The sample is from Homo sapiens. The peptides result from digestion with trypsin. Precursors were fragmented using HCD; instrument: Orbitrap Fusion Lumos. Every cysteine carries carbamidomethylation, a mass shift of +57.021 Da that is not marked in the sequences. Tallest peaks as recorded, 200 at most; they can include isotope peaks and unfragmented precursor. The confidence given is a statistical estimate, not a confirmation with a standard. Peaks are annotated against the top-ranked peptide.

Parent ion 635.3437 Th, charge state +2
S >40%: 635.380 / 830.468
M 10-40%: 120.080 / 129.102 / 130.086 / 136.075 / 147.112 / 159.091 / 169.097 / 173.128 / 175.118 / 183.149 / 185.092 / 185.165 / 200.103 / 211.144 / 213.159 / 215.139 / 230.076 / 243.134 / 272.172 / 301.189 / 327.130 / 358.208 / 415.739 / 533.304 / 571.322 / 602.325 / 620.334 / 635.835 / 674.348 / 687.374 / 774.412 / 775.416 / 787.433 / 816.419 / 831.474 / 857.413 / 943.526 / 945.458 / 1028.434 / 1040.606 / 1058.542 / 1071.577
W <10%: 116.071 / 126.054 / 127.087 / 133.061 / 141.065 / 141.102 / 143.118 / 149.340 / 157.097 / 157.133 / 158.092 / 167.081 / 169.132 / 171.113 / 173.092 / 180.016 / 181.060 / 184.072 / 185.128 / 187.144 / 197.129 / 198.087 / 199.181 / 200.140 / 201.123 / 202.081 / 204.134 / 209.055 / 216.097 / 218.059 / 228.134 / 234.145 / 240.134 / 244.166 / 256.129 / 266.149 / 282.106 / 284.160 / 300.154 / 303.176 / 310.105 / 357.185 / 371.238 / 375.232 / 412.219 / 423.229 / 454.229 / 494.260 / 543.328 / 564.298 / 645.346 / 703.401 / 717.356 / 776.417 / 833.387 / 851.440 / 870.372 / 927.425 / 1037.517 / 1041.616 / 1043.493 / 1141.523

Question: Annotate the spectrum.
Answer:
175.118  y1
533.304  y5
620.334  y6
830.468  y8
415.739  y8++
1040.606  y10
230.076  b2
327.130  b3
158.092  y1-NH3
602.325  y6-H2O
358.208  y7-H2O++
310.105  b3-NH3
202.081  a2
831.474  y8 isotope
1041.616  y10 isotope

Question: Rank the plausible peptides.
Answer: {"NDPLPISTVGTR": "almost certain"}

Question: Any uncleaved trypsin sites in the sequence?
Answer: Count: 0.

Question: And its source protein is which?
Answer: Integrator complex subunit 13 (INTS13, Q9NVM9), residues 508 to 519.

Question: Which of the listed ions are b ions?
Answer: b2 and b3.